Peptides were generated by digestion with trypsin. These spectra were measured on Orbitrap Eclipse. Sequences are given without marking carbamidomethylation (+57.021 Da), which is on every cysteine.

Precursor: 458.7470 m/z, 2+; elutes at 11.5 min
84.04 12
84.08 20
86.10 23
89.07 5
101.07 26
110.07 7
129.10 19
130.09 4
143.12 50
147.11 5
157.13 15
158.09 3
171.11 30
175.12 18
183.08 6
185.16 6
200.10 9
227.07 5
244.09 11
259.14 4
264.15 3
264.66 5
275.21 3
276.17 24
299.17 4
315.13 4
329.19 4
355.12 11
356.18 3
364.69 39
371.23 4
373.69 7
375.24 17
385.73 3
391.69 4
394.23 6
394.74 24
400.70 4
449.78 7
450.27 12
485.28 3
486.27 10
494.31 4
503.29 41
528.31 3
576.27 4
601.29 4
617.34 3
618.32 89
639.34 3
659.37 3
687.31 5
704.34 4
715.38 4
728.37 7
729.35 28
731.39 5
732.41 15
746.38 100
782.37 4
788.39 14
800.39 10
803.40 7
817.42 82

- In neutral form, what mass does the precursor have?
  915.479 Da, i.e. (m/z − 1.00728) × 2.

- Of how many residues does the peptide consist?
  Its length is 8 residues.

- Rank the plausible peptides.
  1. VAQDQVTR - confident, 99%

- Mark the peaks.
  84.04 [immonium Q-NH3], 101.07 [immonium Q], 143.12 [a2], 158.09 [y1-NH3], 171.11 [b2], 175.12 [y1], 200.10 [int. AQ], 244.09 [int. QD], 259.14 [y2-NH3], 276.17 [y2], 299.17 [b3], 315.13 [int. AQD], 364.69 [y6-H2O²⁺], 373.69 [y6²⁺], 375.24 [y3], 400.70 [y7-NH3²⁺], 485.28 [y4-H2O], 486.27 [y4-NH3], 503.29 [y4], 601.29 [y5-NH3], 618.32 [y5], 728.37 [y6-H2O], 729.35 [y6-NH3], 746.38 [y6], 800.39 [y7-NH3], 817.42 [y7]

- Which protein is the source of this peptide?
  N-acyl-phosphatidylethanolamine-hydrolyzing phospholipase D family protein (TGME49_320490, A0A125YX08), residues 871 to 878.

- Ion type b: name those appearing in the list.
  b2 and b3.